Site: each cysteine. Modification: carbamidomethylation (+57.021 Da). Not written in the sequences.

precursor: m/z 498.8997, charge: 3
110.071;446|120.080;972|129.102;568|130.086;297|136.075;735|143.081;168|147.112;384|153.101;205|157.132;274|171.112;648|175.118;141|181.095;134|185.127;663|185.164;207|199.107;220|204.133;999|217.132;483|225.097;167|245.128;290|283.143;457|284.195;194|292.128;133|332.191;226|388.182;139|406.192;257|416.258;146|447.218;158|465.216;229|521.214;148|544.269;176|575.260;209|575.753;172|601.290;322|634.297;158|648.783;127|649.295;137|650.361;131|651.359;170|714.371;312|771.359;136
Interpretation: TPFYQSHIDSN[Deamidated]GK, probability 98%
Modifications: deamidation on N11; Chemical formula: C66H95N17O23; Intensity explained: 64%; Observed mass: 1493.677 Da; Order not fixed by the main ion series: Y4-S6, S10-N11
Explained peaks:
  110.07 H immonium
  120.08 F immonium
  129.10 y1-H2O
  130.09 y1-NH3
  136.08 Y immonium
  147.11 y1
  171.11 a2
  181.10 b2-H2O
  199.11 b2
  204.13 y2
  217.13 int PF-CO
  225.10 int SH
  245.13 int PF
  292.13 int YQ
  388.18 y4-H2O
  406.19 y4
  465.22 y12(3+)
  521.21 y5
  575.26 y10(2+)
  634.30 y6
  771.36 y7

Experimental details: Proteins were digested with trypsin. Run on Q Exactive, fragmented with HCD.